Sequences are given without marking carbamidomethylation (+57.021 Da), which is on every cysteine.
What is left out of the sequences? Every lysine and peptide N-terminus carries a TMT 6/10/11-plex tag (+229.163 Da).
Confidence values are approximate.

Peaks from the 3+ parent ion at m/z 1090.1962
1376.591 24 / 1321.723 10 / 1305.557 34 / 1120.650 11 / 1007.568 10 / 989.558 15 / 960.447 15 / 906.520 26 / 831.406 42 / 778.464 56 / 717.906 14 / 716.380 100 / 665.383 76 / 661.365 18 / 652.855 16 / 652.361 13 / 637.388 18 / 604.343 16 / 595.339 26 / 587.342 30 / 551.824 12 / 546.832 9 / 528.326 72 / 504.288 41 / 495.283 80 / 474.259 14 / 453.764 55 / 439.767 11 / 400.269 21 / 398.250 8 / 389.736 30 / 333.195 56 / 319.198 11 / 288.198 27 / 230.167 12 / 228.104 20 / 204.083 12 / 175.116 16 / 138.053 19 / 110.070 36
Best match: AVQHLQTISNLSENQASEEEDELGELR
Confidence in the match: high
Monoisotopic mass: 3267.6058 Da | Error: -11.9 ppm | Cleavages seen: 19 of 26 | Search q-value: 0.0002 | Observed mass: 3267.567 Da
Fragment matches: [(716.38, "y(6)"), (495.28, "b(7)-H2O^2"), (665.38, "b(4)"), (528.33, "b(3)"), (333.20, "b(4)^2"), (778.46, "b(5)"), (453.76, "b(6)^2"), (831.41, "y(7)"), (504.29, "b(7)^2"), (110.07, "immonium H"), (1305.56, "y(11)"), (587.34, "y(5)"), (389.74, "b(5)^2"), (288.20, "y(2)"), (906.52, "b(6)"), (595.34, "b(9)-H2O^2"), (1376.59, "y(12)"), (400.27, "b(2)"), (661.37, "b(10)^2"), (637.39, "a(4)"), (604.34, "b(9)^2"), (652.86, "b(10)-NH3^2"), (175.12, "y(1)"), (960.45, "y(8)"), (989.56, "b(7)-H2O"), (717.91, "b(11)^2"), (474.26, "y(4)"), (652.36, "b(10)-H2O^2"), (230.17, "intact tag"), (551.82, "b(8)-H2O^2"), (1120.65, "b(8)"), (1007.57, "b(7)"), (1321.72, "b(10)")]

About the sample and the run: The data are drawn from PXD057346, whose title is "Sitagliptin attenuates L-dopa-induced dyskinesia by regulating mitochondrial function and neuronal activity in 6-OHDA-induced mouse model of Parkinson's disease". The sample originates from Mus musculus. Recorded for this sample: run type: fraction series; material: striatum; mixed conditions: vehicle + L-dopa and sitagliptin + L-dopa; fraction: fraction 07. The digestion used trypsin. Fragmentation: HCD; instrument: Orbitrap Exploris 240.